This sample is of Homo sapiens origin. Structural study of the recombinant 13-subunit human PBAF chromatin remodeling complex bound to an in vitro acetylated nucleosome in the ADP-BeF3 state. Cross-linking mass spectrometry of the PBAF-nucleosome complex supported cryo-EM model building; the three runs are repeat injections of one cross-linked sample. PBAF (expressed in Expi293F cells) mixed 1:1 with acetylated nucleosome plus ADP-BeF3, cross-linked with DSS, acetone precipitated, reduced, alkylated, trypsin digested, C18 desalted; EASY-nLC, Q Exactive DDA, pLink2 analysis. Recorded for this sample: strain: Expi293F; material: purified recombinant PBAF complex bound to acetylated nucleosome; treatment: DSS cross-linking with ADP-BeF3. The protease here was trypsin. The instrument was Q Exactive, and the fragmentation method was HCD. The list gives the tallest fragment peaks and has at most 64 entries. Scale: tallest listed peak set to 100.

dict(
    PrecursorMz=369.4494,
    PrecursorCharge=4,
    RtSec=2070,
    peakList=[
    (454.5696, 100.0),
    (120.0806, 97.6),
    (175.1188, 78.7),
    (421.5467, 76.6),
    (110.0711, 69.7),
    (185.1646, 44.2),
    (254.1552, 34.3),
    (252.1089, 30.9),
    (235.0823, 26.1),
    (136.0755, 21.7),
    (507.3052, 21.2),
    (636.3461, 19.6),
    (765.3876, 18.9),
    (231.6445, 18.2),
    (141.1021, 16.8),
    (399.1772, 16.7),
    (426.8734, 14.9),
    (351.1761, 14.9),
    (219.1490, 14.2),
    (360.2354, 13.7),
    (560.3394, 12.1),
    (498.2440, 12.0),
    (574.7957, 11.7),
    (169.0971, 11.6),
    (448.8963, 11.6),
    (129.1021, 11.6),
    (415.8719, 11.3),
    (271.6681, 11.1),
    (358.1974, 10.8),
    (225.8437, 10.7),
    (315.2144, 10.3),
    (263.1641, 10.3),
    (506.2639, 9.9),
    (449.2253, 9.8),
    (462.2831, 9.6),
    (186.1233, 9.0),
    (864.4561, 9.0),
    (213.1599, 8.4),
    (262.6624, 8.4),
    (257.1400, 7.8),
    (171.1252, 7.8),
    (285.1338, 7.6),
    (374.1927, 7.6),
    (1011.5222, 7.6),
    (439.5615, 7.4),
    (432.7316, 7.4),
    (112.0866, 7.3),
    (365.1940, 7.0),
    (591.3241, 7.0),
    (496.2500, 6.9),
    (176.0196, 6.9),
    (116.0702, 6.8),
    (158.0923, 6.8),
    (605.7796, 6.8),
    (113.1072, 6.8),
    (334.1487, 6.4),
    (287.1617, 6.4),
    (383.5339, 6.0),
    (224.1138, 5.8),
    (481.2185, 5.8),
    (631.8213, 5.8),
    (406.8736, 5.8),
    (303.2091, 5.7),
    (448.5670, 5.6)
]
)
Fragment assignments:
y(1) +R: 175.1188
y(2) +K[Carbamidomethyl]: 360.2354
y(3) +F: 507.3052
y(3)^2+: 254.1552
y(4) +E: 636.3461
y(5) +E: 765.3876
y(6) +V: 864.4561
y(6)^2+: 432.7316
y(7) +F: 1011.5222
y(7)^2+: 506.2639
y(8)^2+ +H: 574.7957
y(8)^3+: 383.5339
y(9)^2+ +N: 631.8213
y(9)^3+: 421.5467
y(10)^3+ +V: 454.5696
b(2) +LV: 213.1599
y(1)-17: 158.0923
y(5)-18^2+: 374.1927
a(2): 185.1646
precursor-17^4+: 365.1940
internal NH-28: 224.1138
internal NH: 252.1089
internal HF-28: 257.1400
internal HF: 285.1338
internal VNH: 351.1761
internal NHF: 399.1772
internal VNHF: 498.2440
imm(H): 110.0711
imm(R-17): 112.0866
imm(F): 120.0806
Peptide: LVNHFVEEFK[Carbamidomethyl]R (prob. 0.75)
Observed mass: 1473.768 Da